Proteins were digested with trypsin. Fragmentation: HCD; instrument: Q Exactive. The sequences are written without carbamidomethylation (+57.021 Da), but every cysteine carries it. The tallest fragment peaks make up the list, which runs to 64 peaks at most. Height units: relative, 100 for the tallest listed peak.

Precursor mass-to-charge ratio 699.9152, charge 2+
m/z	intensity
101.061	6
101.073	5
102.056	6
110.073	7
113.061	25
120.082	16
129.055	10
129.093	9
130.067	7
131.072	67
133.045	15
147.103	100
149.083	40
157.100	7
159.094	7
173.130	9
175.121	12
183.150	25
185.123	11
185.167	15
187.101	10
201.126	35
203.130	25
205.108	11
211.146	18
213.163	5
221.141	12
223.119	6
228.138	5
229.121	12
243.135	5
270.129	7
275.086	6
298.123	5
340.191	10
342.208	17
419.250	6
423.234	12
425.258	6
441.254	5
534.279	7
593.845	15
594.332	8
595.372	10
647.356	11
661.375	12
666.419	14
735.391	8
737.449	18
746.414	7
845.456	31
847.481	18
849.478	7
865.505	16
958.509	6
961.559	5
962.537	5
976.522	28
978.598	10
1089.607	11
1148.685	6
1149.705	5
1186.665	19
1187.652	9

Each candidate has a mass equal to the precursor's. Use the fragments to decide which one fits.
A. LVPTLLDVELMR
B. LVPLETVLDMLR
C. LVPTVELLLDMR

B; LVPLETVLDMLR. Matched b and y ions per candidate: 6 for A, 9 for B and 6 for C.

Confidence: 0.99
Labelled peaks:
imm(E)	102.056
y1	175.121
a2	185.167
b2	213.163
y3	419.250
y4	534.279
y10(2+)	593.845
y5	647.356
y7	847.481
y8-H2O	958.509
y8	976.522
y9	1089.607
y10	1186.665